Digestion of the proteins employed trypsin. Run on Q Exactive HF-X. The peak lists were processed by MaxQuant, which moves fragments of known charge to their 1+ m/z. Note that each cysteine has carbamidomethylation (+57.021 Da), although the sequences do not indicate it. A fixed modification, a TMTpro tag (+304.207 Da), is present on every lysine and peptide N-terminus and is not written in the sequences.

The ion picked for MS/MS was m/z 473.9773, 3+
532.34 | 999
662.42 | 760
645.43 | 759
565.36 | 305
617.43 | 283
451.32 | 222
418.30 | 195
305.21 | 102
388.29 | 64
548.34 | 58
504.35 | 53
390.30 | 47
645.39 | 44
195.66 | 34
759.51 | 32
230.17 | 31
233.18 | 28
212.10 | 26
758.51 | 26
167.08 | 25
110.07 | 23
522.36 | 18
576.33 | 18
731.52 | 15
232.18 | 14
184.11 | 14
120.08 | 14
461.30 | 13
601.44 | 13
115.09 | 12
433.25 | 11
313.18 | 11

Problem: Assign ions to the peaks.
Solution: 184.11 is internal PN-CO, 212.10 is internal PN, 305.21 is tag ion, 390.30 is a1, 418.30 is b1, 451.32 is y1, 504.35 is a2, 532.34 is b2, 548.34 is y2-NH3, 565.36 is y2, 617.43 is a3, 645.39 is y3-NH3, 645.43 is b3, 662.42 is y3, 758.51 is b4

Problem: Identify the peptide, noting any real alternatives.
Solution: INLIPNK (firm, 99%)